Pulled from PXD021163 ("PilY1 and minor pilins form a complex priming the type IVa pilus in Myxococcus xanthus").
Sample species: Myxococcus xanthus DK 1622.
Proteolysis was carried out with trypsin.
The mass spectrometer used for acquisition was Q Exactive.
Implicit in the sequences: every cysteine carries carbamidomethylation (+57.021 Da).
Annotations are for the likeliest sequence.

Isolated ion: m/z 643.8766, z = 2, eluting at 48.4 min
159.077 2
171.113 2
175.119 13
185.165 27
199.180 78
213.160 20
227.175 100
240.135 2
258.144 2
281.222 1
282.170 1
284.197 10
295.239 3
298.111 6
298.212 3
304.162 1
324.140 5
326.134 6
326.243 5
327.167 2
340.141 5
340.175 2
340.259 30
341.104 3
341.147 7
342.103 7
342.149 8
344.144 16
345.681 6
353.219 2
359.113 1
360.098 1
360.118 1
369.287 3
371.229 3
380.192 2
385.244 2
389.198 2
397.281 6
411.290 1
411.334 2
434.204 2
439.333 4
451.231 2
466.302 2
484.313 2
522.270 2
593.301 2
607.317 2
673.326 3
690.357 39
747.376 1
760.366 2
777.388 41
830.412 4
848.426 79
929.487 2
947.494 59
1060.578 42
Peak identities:
y1 +R: 175.119
y2 +E: 304.162
y3 +F: 451.231
y4 +A: 522.270
y5 +A: 593.301
y6 +P: 690.357
y6^2: 345.681
y7 +S: 777.388
y7^2: 389.198
y8 +A: 848.426
y9 +V: 947.494
y10 +I: 1060.578
b2 +LI: 227.175
b3 +I: 340.259
b4 +V: 439.333
y3-17: 434.204
y6-17: 673.326
y7-17: 760.366
y7-18^2: 380.192
y8-18: 830.412
y9-18: 929.487
a2: 199.180
a4: 411.334
int(AS): 159.077
int(VA): 171.113
int(IV-28): 185.165
int(IV): 213.160
int(PAA): 240.135
int(VAS): 258.144
int(IVA): 284.197
int(IIV): 326.243
int(ASPA): 327.167
int(IVAS): 371.229
int(IIVA): 397.281
Ranked matches:
1. LIIVASPAAFER (confidence 99%)
Formula: C60H99N15O16 | Monoisotopic mass: 1285.7394 Da | Precursor error: -0.6 ppm | Intensity explained: 87% | Cleavages seen: 10 of 11 | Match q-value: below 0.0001 | Precursor neutral mass: 1285.739 Da | Order not shown by the fragments: none